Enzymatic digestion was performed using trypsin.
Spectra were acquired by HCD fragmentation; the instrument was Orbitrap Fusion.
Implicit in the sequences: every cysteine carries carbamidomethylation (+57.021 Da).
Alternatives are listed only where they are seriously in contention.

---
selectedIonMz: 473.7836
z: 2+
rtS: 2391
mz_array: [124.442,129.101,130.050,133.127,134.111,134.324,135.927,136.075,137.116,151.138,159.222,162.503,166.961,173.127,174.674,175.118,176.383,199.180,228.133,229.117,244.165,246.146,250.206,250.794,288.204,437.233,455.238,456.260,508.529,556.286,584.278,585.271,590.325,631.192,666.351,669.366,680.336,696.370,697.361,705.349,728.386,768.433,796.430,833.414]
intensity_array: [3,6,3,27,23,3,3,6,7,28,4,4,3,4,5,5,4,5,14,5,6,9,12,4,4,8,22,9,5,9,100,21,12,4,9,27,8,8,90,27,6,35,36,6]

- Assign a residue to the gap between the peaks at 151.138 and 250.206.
  Between the peaks lies a gap of 99.068, matching valine (V), for which the residue mass is 99.068.

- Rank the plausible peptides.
  R[+6.0201]YEEIVK[+4.0251]
Est. probability: 98%

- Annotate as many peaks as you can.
  133.127,y1-H2O
134.111,y1-NH3
136.075,Imm-Y
151.138,y1
250.206,y2
455.238,b3
556.286,a4
584.278,b4
669.366,a5
680.336,b5-NH3
697.361,b5
768.433,a6
796.430,b6

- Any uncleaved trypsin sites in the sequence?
  No missed sites.

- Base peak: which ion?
  The peak at m/z 584.278 is the ion b4, which here means the first 4 residues (RYEE), charge 1+.

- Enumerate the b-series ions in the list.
  b3, b4, b5 and b6.

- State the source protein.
  Elongation factor 1-alpha 1 (EEF1A1, P68104), residues 166 to 172 (not unique: other genes encoding it, 1).